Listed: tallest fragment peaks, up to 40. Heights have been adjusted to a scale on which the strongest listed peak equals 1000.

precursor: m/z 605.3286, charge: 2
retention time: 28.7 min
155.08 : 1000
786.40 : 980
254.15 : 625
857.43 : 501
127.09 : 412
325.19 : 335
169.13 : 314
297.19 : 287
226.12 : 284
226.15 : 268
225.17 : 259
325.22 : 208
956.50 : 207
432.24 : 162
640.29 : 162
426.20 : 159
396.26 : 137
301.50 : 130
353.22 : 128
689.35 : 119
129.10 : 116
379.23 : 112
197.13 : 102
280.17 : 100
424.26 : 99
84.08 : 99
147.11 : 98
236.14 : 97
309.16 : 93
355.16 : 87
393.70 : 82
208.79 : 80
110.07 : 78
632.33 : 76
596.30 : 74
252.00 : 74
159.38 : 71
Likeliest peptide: GPVVAPGAEAVDK (99%)
Modified residues: none
Molecular formula: C53H88N14O18
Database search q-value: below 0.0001
Taxon: Streptomyces peucetius
Measured neutral mass: 1208.643 Da
Order not shown by the fragments: G1-P2, A8-E9, A10-D12
Annotation:
| m/z | ion |
|---|---|
| 147.11 | y1 |
| 432.24 | y4 |
| 632.33 | y6 |
| 689.35 | y7 |
| 786.40 | y8 |
| 393.70 | y8²⁺ |
| 857.43 | y9 |
| 956.50 | y10 |
| 155.08 | b2 |
| 254.15 | b3 |
| 353.22 | b4 |
| 424.26 | b5 |
| 129.10 | y1-H2O |
| 236.14 | b3-H2O |
| 127.09 | a2 |
| 226.15 | a3 |
| 325.22 | a4 |
| 396.26 | a5 |
| 169.13 | int(PV-CO) |
| 197.13 | int(PV) |
| 226.12 | int(APG) |
| 325.19 | int(VAPG) |
| 355.16 | int(PGAE) |
| 426.20 | int(PGAEA) |
| 84.08 | imm K-NH3 |

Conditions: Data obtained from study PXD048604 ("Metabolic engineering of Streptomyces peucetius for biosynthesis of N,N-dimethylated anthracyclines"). Organism of origin: Streptomyces peucetius subsp. caesius. Proteins were cut into peptides with trypsin. Measured on Q Exactive HF (HCD).